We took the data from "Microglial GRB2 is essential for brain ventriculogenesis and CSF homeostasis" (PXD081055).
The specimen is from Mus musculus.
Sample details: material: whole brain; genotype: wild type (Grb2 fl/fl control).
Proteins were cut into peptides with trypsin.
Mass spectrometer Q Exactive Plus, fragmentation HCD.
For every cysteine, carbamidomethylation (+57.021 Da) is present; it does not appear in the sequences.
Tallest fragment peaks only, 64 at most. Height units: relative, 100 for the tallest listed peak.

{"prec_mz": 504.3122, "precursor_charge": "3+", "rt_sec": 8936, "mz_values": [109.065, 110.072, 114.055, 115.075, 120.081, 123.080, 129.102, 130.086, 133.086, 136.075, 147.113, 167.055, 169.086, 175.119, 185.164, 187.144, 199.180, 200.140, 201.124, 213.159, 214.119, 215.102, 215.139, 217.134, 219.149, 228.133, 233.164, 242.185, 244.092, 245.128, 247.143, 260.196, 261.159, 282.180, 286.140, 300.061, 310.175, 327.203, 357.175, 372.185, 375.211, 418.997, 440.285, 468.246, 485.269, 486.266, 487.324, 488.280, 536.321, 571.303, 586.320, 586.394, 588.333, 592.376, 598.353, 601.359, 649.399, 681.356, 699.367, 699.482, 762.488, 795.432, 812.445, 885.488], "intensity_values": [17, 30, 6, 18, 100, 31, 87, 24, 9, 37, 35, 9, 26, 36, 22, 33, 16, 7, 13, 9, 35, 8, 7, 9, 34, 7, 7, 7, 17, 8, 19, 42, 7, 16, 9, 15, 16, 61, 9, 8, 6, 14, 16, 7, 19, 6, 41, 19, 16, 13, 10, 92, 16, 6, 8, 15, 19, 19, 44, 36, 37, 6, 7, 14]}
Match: (+42.01)-ATLKDQLIVNLLK
Est. probability: 0.99
Formula: C69H123N17O20
Monoisotopic mass: 1509.9130 Da
Cleavages seen: 11 of 12
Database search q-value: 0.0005
Protein match: L-lactate dehydrogenase A chain (Ldha, P06151)
Position in protein: 2-14
Organism: Mus musculus
Stretches of unproven order: K4-D5
Peak labels: 586.394 -> y5; 129.102 -> y1-H2O; 327.203 -> int(IVN); 699.367 -> b6; 260.196 -> y2; 487.324 -> y4; 699.482 -> y6; 147.113 -> y1; 187.144 -> y3 2+; 130.086 -> y1-NH3; 485.269 -> int(LKDQ); 681.356 -> b6-H2O; 310.175 -> b3-H2O; 440.285 -> int(LIVN); 571.303 -> b5; 357.175 -> int(DQL); 215.102 -> b2; 372.185 -> int(KDQ); 242.185 -> y2-H2O; 812.445 -> b7; 795.432 -> b7-NH3; 114.055 -> b1; 592.376 -> y10 2+